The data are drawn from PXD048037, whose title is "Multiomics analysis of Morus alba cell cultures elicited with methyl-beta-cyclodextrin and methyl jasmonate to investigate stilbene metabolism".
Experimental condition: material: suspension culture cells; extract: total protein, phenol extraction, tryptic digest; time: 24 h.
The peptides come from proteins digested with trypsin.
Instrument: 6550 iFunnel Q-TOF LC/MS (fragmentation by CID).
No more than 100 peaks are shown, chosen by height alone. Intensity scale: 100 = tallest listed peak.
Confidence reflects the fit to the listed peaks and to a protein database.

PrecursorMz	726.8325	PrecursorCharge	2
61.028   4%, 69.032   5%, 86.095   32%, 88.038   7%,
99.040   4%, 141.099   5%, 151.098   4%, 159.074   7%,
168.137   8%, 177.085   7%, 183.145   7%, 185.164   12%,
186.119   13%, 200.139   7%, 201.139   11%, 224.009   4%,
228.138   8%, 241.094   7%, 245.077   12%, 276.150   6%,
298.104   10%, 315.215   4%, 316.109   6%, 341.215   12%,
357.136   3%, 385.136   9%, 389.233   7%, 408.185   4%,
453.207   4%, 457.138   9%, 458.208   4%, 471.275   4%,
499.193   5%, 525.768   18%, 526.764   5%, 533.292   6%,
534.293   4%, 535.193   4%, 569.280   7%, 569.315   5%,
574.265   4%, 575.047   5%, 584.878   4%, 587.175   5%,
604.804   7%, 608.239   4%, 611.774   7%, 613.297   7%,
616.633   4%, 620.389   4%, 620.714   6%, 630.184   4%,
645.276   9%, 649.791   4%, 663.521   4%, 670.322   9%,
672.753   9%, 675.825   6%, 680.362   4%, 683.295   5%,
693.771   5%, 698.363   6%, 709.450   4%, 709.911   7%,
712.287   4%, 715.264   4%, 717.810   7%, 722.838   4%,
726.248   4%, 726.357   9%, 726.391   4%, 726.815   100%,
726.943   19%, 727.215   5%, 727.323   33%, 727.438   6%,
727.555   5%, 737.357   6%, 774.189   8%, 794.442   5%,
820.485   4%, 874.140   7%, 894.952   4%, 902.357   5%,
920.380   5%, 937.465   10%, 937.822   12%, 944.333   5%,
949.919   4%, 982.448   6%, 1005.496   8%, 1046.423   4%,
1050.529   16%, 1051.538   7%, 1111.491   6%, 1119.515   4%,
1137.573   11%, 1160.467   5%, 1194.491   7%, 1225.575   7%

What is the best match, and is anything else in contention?
EDASPC[Carbamidomethyl]IFGSIEK (90%)

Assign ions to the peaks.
[(276.150, "y2"), (389.233, "y3"), (533.292, "y5"), (680.362, "y6"), (1050.529, "y9"), (525.768, "y9²⁺"), (1137.573, "y10"), (569.280, "y10²⁺"), (604.804, "y11²⁺"), (245.077, "b2"), (316.109, "b3"), (920.380, "b8"), (298.104, "b3-H2O"), (385.136, "b4-H2O"), (902.357, "b8-H2O"), (1046.423, "b10-H2O"), (458.208, "int. SPC[Carbamidomethyl]I"), (86.095, "imm. L/I"), (1051.538, "y9 13C")]

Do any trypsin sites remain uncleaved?
No missed cleavages.

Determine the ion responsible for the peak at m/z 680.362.
That's y6 at m/z 680.362, in other words the last 6 residues (FGSIEK), charge 1+.